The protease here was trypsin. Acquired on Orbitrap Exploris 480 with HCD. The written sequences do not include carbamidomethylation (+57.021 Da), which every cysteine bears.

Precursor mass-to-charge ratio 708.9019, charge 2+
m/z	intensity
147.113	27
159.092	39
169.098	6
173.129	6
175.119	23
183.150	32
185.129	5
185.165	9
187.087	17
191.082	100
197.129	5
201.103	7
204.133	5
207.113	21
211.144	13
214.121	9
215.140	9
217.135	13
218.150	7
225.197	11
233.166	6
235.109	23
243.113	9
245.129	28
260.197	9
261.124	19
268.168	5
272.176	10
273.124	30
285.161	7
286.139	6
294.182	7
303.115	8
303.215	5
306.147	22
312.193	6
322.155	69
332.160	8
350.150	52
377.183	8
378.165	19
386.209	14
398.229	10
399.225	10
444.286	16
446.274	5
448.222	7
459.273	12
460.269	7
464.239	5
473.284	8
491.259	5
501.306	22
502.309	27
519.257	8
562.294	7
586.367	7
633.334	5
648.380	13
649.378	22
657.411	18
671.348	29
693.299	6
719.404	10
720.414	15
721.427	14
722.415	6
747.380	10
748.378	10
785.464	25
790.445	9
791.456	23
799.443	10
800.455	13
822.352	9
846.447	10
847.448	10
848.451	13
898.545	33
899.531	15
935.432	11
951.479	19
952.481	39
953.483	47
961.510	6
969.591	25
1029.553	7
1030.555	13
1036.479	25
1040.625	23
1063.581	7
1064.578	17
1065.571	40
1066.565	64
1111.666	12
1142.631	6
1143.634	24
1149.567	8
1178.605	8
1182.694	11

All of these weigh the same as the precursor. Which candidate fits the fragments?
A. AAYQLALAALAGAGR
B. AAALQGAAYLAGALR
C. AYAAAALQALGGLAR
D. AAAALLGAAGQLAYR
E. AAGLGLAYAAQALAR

C. The counts of b and y ions that match are 3 for A, 2 for B, 15 for C, 3 for D and 1 for E.

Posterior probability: 99%
Peak labels:
- y9, 898.545
- y8, 785.464
- y10, 969.591
- y11, 1040.625
- y1, 175.119
- b2, 235.109
- b3, 306.147
- a2, 207.113
- y7, 657.411
- y12, 1111.666
- y13, 1182.694
- y5, 473.284
- b6, 519.257
- b4, 377.183
- y6, 586.367
- b5, 448.222
- a6, 491.259